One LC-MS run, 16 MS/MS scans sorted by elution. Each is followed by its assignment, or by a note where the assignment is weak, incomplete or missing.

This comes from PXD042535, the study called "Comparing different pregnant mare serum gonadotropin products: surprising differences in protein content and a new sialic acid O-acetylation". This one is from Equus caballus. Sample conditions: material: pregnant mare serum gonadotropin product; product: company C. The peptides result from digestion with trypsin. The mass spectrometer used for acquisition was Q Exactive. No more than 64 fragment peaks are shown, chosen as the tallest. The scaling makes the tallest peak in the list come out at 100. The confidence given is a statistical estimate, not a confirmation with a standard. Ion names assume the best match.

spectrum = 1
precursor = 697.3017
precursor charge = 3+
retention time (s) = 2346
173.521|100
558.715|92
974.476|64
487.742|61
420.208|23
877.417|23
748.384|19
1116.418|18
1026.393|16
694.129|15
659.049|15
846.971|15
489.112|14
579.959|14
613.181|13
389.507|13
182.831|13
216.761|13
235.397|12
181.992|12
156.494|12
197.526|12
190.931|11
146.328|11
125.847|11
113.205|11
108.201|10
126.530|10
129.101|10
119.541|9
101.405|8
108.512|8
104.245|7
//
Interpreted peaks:
420.208 y4
748.384 y7 +SLQ
877.417 y8 +E
974.476 y9 +P
487.742 y9²⁺
1116.418 b10
558.715 b10²⁺
129.101 y1-H2O
Possible peptides:
- PDDSNHSFTDPESLQGESK, low
Observed mass: 2088.883 Da

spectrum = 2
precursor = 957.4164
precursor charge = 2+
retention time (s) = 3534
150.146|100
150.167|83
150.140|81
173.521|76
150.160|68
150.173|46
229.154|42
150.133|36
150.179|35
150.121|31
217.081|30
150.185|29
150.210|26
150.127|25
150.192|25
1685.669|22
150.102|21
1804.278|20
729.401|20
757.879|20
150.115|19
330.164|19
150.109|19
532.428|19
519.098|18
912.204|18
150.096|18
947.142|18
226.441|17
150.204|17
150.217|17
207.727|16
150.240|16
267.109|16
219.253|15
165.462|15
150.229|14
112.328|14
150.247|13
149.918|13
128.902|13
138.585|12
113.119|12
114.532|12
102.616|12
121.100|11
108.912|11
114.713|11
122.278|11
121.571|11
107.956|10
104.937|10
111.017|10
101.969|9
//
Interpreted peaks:
229.154 y2 +PL
217.081 b2 +SE
330.164 b3 +I
1685.669 b14
Possible peptides:
- SEIMYTDEKQDQC(+57.02)GPL, low
Observed mass: 1912.818 Da

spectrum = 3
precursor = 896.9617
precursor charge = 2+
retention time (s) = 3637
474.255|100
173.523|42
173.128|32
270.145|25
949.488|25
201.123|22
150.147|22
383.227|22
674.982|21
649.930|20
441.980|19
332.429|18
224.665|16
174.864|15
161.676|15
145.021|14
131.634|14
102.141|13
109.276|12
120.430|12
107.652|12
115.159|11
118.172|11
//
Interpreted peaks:
474.255 y4
949.488 y9
201.123 b2 +TV
270.145 b3-H2O
383.227 b4-H2O
173.128 a2
Possible peptides:
- TVSIQDTVSSSTLPETK, low
Observed mass: 1791.909 Da

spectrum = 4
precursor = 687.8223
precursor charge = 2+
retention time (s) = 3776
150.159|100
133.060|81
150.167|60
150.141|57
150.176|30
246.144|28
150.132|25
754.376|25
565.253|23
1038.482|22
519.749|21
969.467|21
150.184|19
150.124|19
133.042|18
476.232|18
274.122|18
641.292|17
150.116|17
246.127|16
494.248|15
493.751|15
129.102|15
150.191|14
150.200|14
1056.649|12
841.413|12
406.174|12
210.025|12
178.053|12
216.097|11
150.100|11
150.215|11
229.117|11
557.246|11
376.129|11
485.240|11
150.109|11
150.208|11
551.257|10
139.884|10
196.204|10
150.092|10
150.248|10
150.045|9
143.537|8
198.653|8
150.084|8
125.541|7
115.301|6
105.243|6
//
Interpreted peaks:
133.060 y1 +N
246.144 y2 +I
406.174 y3 +C(+57.02)
641.292 b5
754.376 b6 +L
841.413 b7 +S
969.467 b8 +Q
485.240 b8²⁺
565.253 b9²⁺ +C(+57.02)
229.117 y2-NH3
476.232 b8-H2O²⁺
376.129 int SQC(+57.02)
133.042 imm(C(cam))
Possible peptides:
- KFSYDLSQC(+57.02)IN, high
Formula: C60H91N15O20S | Calculated monoisotopic mass: 1373.6286 Da | Intensity explained: 30% | Backbone bonds with an ion: 6 of 10 | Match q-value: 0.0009 | Taxon: Equus caballus | Observed mass: 1373.630 Da

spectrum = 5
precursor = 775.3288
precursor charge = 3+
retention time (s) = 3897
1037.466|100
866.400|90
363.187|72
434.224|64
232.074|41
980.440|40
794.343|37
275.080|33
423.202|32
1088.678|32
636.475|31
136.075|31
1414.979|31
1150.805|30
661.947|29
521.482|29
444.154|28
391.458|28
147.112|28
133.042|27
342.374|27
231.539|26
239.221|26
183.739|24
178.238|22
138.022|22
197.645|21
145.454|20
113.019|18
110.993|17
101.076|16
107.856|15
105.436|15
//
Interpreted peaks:
147.112 y1 +K
363.187 y3 +SE
434.224 y4 +A
866.400 y8
980.440 y9 +N
1037.466 y10 +G
794.343 y15²⁺
232.074 b2 +AC(+57.02)
444.154 b4-H2O
275.080 int GGC(+57.02)
133.042 imm(C(cam))
136.075 imm(Y)
Possible peptides:
- AC(+57.02)ETFQYGGC(+57.02)LGNGNNFASEK, fairly high
Formula: C97H142N28O35S2 | Calculated monoisotopic mass: 2322.9634 Da | Intensity explained: 54% | Backbone bonds with an ion: 8 of 20 | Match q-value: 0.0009 | Taxon: Equus caballus | Observed mass: 2322.965 Da

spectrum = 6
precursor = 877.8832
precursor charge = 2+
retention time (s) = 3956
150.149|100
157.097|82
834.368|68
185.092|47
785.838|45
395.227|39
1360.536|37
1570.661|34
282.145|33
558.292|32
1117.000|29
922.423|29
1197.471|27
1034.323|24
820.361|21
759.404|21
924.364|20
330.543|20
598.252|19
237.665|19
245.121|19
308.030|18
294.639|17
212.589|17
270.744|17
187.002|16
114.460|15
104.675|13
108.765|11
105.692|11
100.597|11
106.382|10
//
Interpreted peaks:
922.423 y8
1197.471 y10 +C(+57.02)D
1360.536 y11 +Y
1570.661 y13 +PL
785.838 y13²⁺
834.368 y14²⁺ +P
185.092 b2 +SP
282.145 b3 +P
395.227 b4 +L
558.292 b5 +Y
157.097 a2
Possible peptides:
- SPPLYC(+57.02)DSEIDAEMK, fairly high
Formula: C74H115N17O28S2 | Calculated monoisotopic mass: 1753.7539 Da | Intensity explained: 51% | Backbone bonds with an ion: 6 of 14 | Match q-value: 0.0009 | Taxon: Equus caballus | Observed mass: 1753.752 Da

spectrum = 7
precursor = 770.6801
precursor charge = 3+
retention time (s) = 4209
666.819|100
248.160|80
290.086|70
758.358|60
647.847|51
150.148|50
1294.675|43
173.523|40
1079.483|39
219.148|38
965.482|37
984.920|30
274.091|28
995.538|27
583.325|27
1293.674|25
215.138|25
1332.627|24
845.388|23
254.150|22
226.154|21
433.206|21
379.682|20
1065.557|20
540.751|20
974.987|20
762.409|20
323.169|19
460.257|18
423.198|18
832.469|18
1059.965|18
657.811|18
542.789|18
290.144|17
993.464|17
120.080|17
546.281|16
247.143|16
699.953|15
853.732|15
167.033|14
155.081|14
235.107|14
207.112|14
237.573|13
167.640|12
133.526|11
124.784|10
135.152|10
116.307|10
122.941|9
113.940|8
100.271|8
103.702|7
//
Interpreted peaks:
546.281 y4
758.358 y6 +PD
379.682 y6²⁺
845.388 y7 +S
423.198 y7²⁺
1079.483 y9 +SF
1332.627 y12 +PGV
666.819 y12²⁺
215.138 b2 +IT
657.811 y12-H2O²⁺
254.150 int PGV
120.080 imm(F)
Possible peptides:
- ITQC(+57.02)DSC(+57.02)IPGVSFSPDYHAR, fairly high
Formula: C98H148N28O33S2 | Calculated monoisotopic mass: 2309.0205 Da | Intensity explained: 28% | Backbone bonds with an ion: 6 of 19 | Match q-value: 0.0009 | Taxon: Equus caballus | Observed mass: 2309.018 Da

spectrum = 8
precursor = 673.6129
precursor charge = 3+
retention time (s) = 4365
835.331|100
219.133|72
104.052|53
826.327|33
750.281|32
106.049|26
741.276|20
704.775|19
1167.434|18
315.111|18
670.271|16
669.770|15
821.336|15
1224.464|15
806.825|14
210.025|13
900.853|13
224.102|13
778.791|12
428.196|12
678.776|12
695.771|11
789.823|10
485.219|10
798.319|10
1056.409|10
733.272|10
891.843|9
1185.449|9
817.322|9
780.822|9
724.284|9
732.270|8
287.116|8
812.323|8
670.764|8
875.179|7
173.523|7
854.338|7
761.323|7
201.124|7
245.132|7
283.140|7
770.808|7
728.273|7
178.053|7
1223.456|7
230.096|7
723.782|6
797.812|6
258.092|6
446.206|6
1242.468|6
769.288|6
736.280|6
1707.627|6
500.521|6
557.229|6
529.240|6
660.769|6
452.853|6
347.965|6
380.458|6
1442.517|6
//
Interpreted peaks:
106.049 y1 +S
219.133 y2 +I
733.272 b6
1056.409 b9 +DHA
1185.449 b10 +E
1242.468 b11 +G
670.271 b12²⁺ +P
750.281 b13²⁺ +C(+57.02)
806.825 b14²⁺ +L
835.331 b15²⁺ +G
900.853 b16²⁺ +M
201.124 y2-H2O
1167.434 b10-H2O
1224.464 b11-H2O
741.276 b13-H2O²⁺
797.812 b14-H2O²⁺
798.319 b14-NH3²⁺
826.327 b15-H2O²⁺
891.843 b16-H2O²⁺
230.096 int PC(+57.02)-CO
245.132 int MI
258.092 int PC(+57.02)
315.111 int GPC(+57.02)
428.196 int GPC(+57.02)L
104.052 imm(M)
Possible peptides:
- EDSC(+57.02)QLDHAEGPC(+57.02)LGMIS, high
Formula: C80H127N23O32S3 | Calculated monoisotopic mass: 2017.8180 Da | Intensity explained: 62% | Backbone bonds with an ion: 10 of 17 | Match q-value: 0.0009 | Taxon: Equus caballus | Observed mass: 2017.817 Da

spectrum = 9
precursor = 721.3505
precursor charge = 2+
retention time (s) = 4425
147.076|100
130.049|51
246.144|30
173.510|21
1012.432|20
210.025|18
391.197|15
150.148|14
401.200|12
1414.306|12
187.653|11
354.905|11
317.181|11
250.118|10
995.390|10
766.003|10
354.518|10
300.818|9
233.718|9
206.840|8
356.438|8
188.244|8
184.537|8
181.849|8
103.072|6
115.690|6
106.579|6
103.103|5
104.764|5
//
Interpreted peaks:
147.076 y1 +Q
246.144 y2 +V
317.181 y3 +A
391.197 b3 +NYI
1012.432 b8
130.049 y1-NH3
250.118 a2
401.200 int SEIA
Possible peptides:
- NYINQYSEIAVQ, fairly high
Formula: C64H96N16O22 | Calculated monoisotopic mass: 1440.6885 Da | Intensity explained: 55% | Backbone bonds with an ion: 5 of 11 | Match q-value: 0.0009 | Taxon: Equus caballus | Observed mass: 1440.686 Da

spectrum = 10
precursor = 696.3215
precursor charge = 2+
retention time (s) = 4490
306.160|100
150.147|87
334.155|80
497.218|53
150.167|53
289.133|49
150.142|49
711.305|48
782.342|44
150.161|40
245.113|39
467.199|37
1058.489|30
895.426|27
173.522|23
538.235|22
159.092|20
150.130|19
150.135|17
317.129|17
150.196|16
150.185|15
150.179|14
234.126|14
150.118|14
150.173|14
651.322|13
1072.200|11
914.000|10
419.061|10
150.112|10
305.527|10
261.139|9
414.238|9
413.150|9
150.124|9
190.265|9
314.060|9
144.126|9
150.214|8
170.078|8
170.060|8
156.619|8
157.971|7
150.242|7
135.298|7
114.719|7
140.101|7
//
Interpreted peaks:
245.113 y2 +PE
711.305 y7
782.342 y8 +A
895.426 y9 +I
1058.489 y10 +Y
334.155 b2 +WF
497.218 b3 +Y
306.160 a2
159.092 imm(W)
Possible peptides:
- WFYIAGASHNPE, fairly high
Formula: C66H86N16O18 | Calculated monoisotopic mass: 1390.6306 Da | Intensity explained: 39% | Backbone bonds with an ion: 5 of 11 | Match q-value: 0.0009 | Taxon: Equus caballus | Observed mass: 1390.628 Da

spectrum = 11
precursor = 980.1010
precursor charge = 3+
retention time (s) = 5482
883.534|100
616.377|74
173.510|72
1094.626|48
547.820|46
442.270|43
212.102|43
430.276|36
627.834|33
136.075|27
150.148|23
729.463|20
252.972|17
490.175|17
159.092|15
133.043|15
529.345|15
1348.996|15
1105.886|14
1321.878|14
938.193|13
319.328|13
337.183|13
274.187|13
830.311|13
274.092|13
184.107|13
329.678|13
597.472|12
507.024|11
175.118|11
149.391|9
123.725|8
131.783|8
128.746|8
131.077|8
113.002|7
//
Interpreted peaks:
175.118 y1 +R
274.187 y2 +V
430.276 y4 +GV
529.345 y5 +V
616.377 y6 +S
729.463 y7 +I
883.534 y9 +PG
442.270 y9²⁺
1094.626 y11 +PN
547.820 y11²⁺
627.834 y12²⁺ +C(+57.02)
490.175 b4
830.311 b8-H2O
184.107 int PN-CO
212.102 int PN
133.043 imm(C(cam))
136.075 imm(Y)
159.092 imm(W)
Possible peptides:
- GMWDGETAVC(+57.02)DNGAGYC(+57.02)PNPGISVGVVR, fairly high
Formula: C123H188N36O42S3 | Calculated monoisotopic mass: 2937.2844 Da | Intensity explained: 67% | Backbone bonds with an ion: 10 of 27 | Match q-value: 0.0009 | Taxon: Equus caballus | Observed mass: 2937.281 Da

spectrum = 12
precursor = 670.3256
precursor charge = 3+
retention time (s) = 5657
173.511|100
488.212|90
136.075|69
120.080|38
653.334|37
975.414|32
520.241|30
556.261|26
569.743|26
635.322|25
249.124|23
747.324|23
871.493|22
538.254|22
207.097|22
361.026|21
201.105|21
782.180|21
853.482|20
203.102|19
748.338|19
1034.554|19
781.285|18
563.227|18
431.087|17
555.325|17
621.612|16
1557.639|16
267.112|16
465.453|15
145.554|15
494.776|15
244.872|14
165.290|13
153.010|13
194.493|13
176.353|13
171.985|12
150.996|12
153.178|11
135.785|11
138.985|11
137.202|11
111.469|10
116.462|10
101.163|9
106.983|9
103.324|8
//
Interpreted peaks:
747.324 y6
975.414 y8 +PM
488.212 y8²⁺
569.743 y9²⁺ +Y
871.493 b8
1034.554 b9 +Y
853.482 b8-H2O
120.080 imm(F)
136.075 imm(Y)
Possible peptides:
- KNLESVLSYPMNFAC(+57.02)VH, low
Observed mass: 2007.955 Da

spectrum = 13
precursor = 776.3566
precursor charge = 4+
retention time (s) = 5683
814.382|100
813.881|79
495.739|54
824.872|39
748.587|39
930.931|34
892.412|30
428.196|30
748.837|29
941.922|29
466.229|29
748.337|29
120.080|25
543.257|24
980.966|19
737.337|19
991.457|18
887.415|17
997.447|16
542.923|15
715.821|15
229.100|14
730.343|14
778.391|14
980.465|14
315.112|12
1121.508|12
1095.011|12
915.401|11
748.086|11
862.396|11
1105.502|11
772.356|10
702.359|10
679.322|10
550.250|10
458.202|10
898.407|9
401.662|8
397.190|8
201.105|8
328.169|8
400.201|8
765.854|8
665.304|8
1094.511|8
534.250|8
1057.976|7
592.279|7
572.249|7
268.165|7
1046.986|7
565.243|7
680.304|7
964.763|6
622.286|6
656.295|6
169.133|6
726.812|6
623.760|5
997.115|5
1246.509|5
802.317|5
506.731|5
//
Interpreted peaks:
702.359 y6
862.396 y7 +C(+57.02)
1246.509 y10 +SC(+57.02)H
623.760 y10²⁺
680.304 y11²⁺ +L
715.821 y12²⁺ +A
813.881 y14²⁺ +PV
542.923 y14³⁺
887.415 y15²⁺ +F
930.931 y16²⁺ +S
980.465 y17²⁺ +V
1094.511 y19²⁺ +PM
892.412 y24³⁺
964.763 y26³⁺ +GC(+57.02)
997.115 y27³⁺ +P
748.086 y27⁴⁺
268.165 b3 +LPG
428.196 b4 +C(+57.02)
679.322 b7 +PPG
778.391 b8 +V
915.401 b9 +D(+21.98)
400.201 a4
315.112 int PGC(+57.02)
328.169 int PMV
120.080 imm(F)
543.257 y14³⁺ iso1
748.337 y27⁴⁺ iso1
748.587 y27⁴⁺ iso2
748.837 y27⁴⁺ iso3
814.382 y14²⁺ iso1
980.966 y17²⁺ iso1
997.447 y27³⁺ iso1
1095.011 y19²⁺ iso1
Possible peptides:
- LPGC(+57.02)PPGVDPMVSFPVALSC(+57.02)HC(+57.02)GPC(+57.02)QIK and a sodium ion in place of a proton (+21.982 Da), position not fixed by the fragments, fairly high
Observed mass: 3101.397 Da

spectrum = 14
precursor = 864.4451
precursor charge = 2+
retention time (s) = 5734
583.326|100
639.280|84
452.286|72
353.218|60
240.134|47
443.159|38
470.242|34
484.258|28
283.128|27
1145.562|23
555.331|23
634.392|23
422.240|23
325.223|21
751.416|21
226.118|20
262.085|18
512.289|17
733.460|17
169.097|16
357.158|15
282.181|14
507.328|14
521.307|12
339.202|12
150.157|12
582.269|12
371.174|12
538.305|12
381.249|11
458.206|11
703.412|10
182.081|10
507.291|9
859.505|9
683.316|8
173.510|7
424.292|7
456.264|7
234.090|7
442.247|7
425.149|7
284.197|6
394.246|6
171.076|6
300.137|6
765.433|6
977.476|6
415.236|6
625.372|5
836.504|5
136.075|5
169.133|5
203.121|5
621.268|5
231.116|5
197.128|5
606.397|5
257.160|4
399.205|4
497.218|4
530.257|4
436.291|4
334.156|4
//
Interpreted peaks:
182.081 y1 +Y
283.128 y2 +T
443.159 y3 +C(+57.02)
639.280 y5 +PV
977.476 y8 +IPQ
1145.562 y10 +PA
231.116 b2 +VM
399.205 b4 +PA
470.242 b5 +A
583.326 b6 +L
751.416 b8 +PA
425.149 y3-H2O
621.268 y5-H2O
203.121 a2
442.247 a5
555.331 a6
240.134 int PAA
282.181 int ALP
300.137 int MPA
339.202 int IPQ
353.218 int PAAL
357.158 int PVC(+57.02)
371.174 int MPAA
422.240 int PQPV
458.206 int PVC(+57.02)T
507.291 int PAIPQ
521.307 int PAALPA
582.269 int PQPVC(+57.02)
683.316 int PQPVC(+57.02)T
136.075 imm(Y)
Possible peptides:
- VMPAALPAIPQPVC(+57.02)TY, high
Formula: C79H126N18O21S2 | Calculated monoisotopic mass: 1726.8786 Da | Intensity explained: 61% | Backbone bonds with an ion: 9 of 15 | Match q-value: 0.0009 | Taxon: Equus caballus | Observed mass: 1726.876 Da

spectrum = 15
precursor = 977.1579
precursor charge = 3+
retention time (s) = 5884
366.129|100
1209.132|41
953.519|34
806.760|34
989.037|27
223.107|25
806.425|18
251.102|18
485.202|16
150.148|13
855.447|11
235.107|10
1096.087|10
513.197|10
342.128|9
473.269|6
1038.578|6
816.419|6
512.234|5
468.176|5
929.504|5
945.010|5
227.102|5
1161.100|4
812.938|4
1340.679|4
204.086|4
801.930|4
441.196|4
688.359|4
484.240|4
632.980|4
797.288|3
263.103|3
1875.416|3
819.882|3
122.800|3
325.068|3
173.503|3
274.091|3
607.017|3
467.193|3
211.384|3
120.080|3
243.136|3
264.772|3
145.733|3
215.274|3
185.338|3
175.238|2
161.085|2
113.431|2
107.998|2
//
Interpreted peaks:
473.269 y4
688.359 y6 +TN
816.419 y8 +GA
929.504 y9 +L
812.938 y16²⁺
953.519 y19²⁺ +PAL
989.037 y20²⁺ +A
1038.578 y21²⁺ +V
1096.087 y22²⁺ +D
1209.132 y24²⁺ +PE
855.447 y25³⁺ +F
251.102 b2 +SY
366.129 b3 +D
513.197 b4 +F
945.010 y19-NH3²⁺
223.107 a2
485.202 a4
227.102 int PE
235.107 int DF-CO
263.103 int DF
342.128 int PED
441.196 int PEDV
512.234 int PEDVA
120.080 imm(F)
Possible peptides:
- SYDFPEDVAPALGTSLSHLLGATNPTQK, fairly high
Formula: C130H201N33O44 | Calculated monoisotopic mass: 2928.4505 Da | Intensity explained: 72% | Backbone bonds with an ion: 12 of 27 | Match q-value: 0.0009 | Taxon: Equus caballus | Observed mass: 2928.452 Da

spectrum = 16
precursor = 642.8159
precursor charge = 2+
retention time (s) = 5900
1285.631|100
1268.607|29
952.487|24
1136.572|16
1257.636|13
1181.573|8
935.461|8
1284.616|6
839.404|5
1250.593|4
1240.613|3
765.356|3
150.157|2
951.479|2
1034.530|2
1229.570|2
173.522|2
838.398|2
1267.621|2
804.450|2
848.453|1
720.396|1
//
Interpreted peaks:
720.396 y7
848.453 y8 +Q
1034.530 y9 +W
765.356 b6
935.461 b8 +GI
Possible peptides:
- SYWQSLGISPF, fairly high
Formula: C62H85N13O17 | Calculated monoisotopic mass: 1283.6186 Da | Intensity explained: 6% | Backbone bonds with an ion: 5 of 10 | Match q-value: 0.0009 | Taxon: Equus caballus | Observed mass: 1283.617 Da